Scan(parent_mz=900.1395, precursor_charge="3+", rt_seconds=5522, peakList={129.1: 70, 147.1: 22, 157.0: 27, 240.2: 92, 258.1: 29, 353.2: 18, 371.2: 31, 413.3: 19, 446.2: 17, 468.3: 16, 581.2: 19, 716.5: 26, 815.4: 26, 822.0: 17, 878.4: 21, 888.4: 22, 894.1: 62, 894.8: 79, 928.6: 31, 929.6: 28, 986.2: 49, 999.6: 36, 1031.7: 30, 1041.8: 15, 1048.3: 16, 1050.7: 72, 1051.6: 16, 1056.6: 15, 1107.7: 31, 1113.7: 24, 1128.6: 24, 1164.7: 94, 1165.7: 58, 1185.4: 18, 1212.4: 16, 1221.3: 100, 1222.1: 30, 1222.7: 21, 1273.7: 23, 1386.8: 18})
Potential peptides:
- EKIDLENTLEQEQEALVNRLWK (prob. 0.99)
Formula: C118H192N32O40; Theoretical neutral mass: 2697.3974 Da; Bond coverage: 13 of 21; Precursor neutral mass: 2697.397 Da; Order not shown by the fragments: E1-K2, D4-L5, N7-T8, E10-Q13, N18-R19, L20-W21
Identified fragments: 129.1 (y1-H2O) | 147.1 (y1) | 240.2 (b2-H2O) | 258.1 (b2) | 353.2 (b3-H2O) | 371.2 (b3) | 446.2 (y3) | 468.3 (b4-H2O) | 716.5 (y5) | 815.4 (y6) | 822.0 (y13^2) | 878.4 (y14^2) | 894.1 (precursor-H2O^3) | 928.6 (y7) | 986.2 (y16^2) | 999.6 (y8) | 1041.8 (y17-H2O^2) | 1050.7 (y17^2) | 1056.6 (b9) | 1128.6 (y9) | 1164.7 (y19^2) | 1221.3 (y20^2)

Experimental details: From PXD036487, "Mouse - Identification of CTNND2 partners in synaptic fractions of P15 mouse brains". Sample source (organism): Mus musculus. Sample details: strain: Swiss; material: brain synaptic membrane fraction; time: postnatal day 15. Proteins were cut into peptides with trypsin. The spectra come from Orbitrap Fusion, and fragmentation was by HCD. Fragment tolerance: 0.5 m/z.